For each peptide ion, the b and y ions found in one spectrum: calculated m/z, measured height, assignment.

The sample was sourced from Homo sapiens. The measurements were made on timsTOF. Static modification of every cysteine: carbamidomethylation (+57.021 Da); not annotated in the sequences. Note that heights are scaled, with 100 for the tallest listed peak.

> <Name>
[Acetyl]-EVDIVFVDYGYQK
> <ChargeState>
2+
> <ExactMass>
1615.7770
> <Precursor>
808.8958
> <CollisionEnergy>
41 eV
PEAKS
(438.235, 92%) = y3
(495.256, 60%) = y4
(745.377, 54%) = b6
(1122.535, 59%) = b9
(1179.557, 100%) = b10

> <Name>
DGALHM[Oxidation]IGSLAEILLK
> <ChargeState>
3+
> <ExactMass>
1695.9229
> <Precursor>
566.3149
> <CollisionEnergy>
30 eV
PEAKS
(260.197, 100%) = y2
(321.139, 38%) = b6++
(373.281, 37%) = y3
(449.708, 54%) = b9++
(486.365, 23%) = y4
(494.236, 12%) = b5
(606.290, 17%) = b12++
(615.408, 29%) = y5
(641.271, 60%) = b6
(686.445, 68%) = y6
(719.374, 43%) = b14++
(727.426, 19%) = y13++
(754.355, 50%) = b7
(762.945, 45%) = y14++
(799.529, 16%) = y7
(811.377, 29%) = b8
(886.561, 26%) = y8
(898.409, 24%) = b9
(943.582, 46%) = y9
(1011.493, 31%) = b10
(1056.666, 13%) = y10
(1082.530, 16%) = b11
(1324.657, 27%) = b13

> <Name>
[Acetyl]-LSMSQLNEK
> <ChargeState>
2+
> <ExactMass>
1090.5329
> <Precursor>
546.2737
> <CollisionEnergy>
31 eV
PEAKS
(243.134, 46%) = b2
(374.174, 54%) = b3
(390.198, 58%) = y3
(503.282, 28%) = y4
(631.341, 40%) = y5
(718.373, 61%) = y6
(849.413, 72%) = y7
(936.445, 100%) = y8
(945.435, 23%) = b8

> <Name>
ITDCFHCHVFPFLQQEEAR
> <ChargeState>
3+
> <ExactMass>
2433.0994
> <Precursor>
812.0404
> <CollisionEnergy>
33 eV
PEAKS
(536.210, 74%) = b8++
(559.285, 91%) = y9++
(632.820, 31%) = y10++
(659.279, 79%) = b10++
(750.883, 66%) = y12++
(760.358, 48%) = y6
(781.339, 100%) = b12++
(837.881, 26%) = b13++
(873.442, 56%) = y7
(972.962, 54%) = y15++
(1110.491, 62%) = y17++
(1117.564, 66%) = y9
(1161.015, 39%) = y18++
(1170.482, 28%) = b9
(1317.550, 67%) = b10
(1363.700, 32%) = y11

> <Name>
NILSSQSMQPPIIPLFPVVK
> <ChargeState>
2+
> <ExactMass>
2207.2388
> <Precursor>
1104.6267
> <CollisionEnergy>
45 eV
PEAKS
(341.218, 70%) = b3
(442.302, 49%) = y4
(515.282, 54%) = b5
(589.371, 43%) = y5
(643.341, 60%) = b6
(730.373, 36%) = b7
(799.508, 80%) = y7
(861.413, 84%) = b8
(912.592, 61%) = y8
(989.472, 100%) = b9
(1122.729, 32%) = y10
(1219.781, 66%) = y11
(1347.840, 69%) = y12
(1409.746, 46%) = b13
(1478.880, 30%) = y13

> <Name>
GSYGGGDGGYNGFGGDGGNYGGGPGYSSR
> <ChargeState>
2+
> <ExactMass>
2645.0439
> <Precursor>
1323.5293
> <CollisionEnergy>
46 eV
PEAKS
(594.215, 42%) = b7
(666.321, 44%) = y6
(1189.454, 58%) = b13
(1303.497, 100%) = b15
(1400.583, 57%) = y15